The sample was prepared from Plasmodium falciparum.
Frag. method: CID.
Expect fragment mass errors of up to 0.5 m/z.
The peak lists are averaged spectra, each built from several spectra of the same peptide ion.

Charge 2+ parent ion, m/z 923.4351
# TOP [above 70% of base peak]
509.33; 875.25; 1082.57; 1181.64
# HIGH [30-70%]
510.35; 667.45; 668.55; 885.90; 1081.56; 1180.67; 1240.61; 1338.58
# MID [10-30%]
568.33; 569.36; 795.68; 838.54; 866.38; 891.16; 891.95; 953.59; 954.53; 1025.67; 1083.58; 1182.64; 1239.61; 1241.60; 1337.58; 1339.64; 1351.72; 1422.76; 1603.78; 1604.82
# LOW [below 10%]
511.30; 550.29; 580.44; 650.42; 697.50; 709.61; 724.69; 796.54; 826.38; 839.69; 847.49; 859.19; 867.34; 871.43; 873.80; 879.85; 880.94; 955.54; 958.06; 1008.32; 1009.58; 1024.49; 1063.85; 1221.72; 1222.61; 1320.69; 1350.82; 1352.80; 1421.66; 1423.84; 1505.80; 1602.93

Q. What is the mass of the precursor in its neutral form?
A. Evaluating 2 × (m/z − 1.00728) gives 1844.856 Da.

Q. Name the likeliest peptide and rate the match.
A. {"S(+79.97)ASVAGIVGADEEAPPAPK": 0.85, "SAS(+79.97)VAGIVGADEEAPPAPK": 0.15}
These differ only in where the modification sits.

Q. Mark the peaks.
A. y5+ 509.33 | y6+ 580.44 | y7+ 709.61 | y8+ 838.54 | y9+ 953.59 | y10+ 1024.49 | y11+ 1081.56 | y12+ 1180.67 | y14+ 1350.82 | y15+ 1421.66 | b11+ 1008.32 | b14+ 1337.58 | b17+ 1602.93 | b7-H3PO4+ 568.33 | b8-H3PO4+ 667.45 | b14-H3PO4+ 1239.61 | y17-H2O++ or b10-H3PO4+ 795.68 | y8+ M+1 839.69

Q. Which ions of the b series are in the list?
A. b11, b14 and b17.

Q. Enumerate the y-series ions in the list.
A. y5, y6, y7, y8, y9, y10, y11, y12, y14 and y15.

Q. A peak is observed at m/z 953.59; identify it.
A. The ion y9+ gives the peak at m/z 953.59; it corresponds to the last 9 residues (DEEAPPAPK), charge 1+.